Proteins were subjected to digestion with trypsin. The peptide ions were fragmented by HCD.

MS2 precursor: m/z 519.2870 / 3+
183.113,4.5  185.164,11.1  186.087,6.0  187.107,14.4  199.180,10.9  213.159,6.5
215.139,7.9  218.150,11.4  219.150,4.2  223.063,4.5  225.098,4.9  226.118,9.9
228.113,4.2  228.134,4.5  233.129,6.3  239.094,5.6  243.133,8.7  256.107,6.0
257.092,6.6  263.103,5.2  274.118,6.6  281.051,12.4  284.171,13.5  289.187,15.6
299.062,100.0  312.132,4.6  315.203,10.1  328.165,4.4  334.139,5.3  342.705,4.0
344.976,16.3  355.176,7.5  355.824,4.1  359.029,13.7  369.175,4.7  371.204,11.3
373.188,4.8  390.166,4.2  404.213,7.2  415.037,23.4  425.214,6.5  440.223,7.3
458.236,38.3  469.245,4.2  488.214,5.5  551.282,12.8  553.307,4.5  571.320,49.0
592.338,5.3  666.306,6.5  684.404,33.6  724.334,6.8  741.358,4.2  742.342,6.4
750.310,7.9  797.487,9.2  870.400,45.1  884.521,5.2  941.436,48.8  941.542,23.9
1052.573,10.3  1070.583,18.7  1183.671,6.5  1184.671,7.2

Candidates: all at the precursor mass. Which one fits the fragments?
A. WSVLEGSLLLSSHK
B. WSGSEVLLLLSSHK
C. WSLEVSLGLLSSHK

Answer A: WSVLEGSLLLSSHK.

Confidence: almost certain
Annotation: 571.320 y5; 458.236 y4; 684.404 y6; 941.542 y9; 1070.583 y10; 284.171 y2; 371.204 y3; 1052.573 y10-H2O; 797.487 y7; 355.176 b3-H2O; 440.223 y4-H2O; 1184.671 y11 isotope; 274.118 b2; 1183.671 y11; 425.214 internal-LSSH; 256.107 b2-H2O; 592.338 y11++; 884.521 y8; 373.188 b3; 312.132 internal-SSH; 553.307 y5-H2O; 741.358 b7-H2O; 342.705 y6++